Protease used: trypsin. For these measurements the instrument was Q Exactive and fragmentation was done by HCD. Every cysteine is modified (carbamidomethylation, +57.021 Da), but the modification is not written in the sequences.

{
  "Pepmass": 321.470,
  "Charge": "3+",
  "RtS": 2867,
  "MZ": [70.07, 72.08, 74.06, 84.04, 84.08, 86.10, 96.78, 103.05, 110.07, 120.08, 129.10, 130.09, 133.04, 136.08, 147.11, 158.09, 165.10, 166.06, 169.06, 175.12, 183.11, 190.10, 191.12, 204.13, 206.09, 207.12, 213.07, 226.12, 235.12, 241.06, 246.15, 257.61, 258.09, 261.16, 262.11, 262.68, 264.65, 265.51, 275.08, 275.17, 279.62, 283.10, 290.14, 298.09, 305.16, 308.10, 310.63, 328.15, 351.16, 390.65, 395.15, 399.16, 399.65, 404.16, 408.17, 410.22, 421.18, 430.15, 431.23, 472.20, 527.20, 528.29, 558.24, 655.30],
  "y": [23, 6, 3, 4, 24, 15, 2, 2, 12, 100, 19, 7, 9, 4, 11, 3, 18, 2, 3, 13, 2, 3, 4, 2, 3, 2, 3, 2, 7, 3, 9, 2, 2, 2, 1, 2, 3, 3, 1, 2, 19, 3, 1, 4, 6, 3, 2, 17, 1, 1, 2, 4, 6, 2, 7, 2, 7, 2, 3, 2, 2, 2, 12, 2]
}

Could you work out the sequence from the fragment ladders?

The precursor has m/z 321.470 and charge 3+, which gives a neutral mass of 961.388 Da.

y ladder as read from the C-terminus, with water plus a proton (19.018) as the base:
y1 147.11: +128.09 = K
y2 261.16: +114.05 = N
y3 421.18: +160.02 = C(+57.02)
y4 558.24: +137.06 = H
y5 655.30: +97.06 = P
Beyond the last y ion, up to the whole peptide (MH+): 307.10 = a mass that would fit C(+57.02) + F

Sequence with mass gaps: (307.10 Da)PHCNK.

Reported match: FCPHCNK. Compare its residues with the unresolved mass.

FC[+57.0215] weighs 307.099, for the gap of 307.10.
Calculated mass 961.390 Da; observed 961.388 Da.

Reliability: almost certain
Assigned peaks: 120.08 [imm F] | 84.08 [imm K-NH3] | 70.07 [imm P] | 129.10 [y1-H2O] | 279.62 [y4^2+] | 328.15 [y5^2+] | 558.24 [y4] | 110.07 [imm H] | 147.11 [y1] | 133.04 [imm C(cam)] | 408.17 [y6^2+] | 421.18 [y3] | 130.09 [y1-NH3] | 235.12 [PH internal] | 399.65 [y6-NH3^2+] | 298.09 [HC internal] | 308.10 [b2] | 74.06 [y1^2+] | 395.15 [CPH internal] | 655.30 [y5] | 261.16 [y2] | 404.16 [y3-NH3] | 258.09 [CP internal] | 207.12 [PH-CO internal] | 275.08 [CN internal]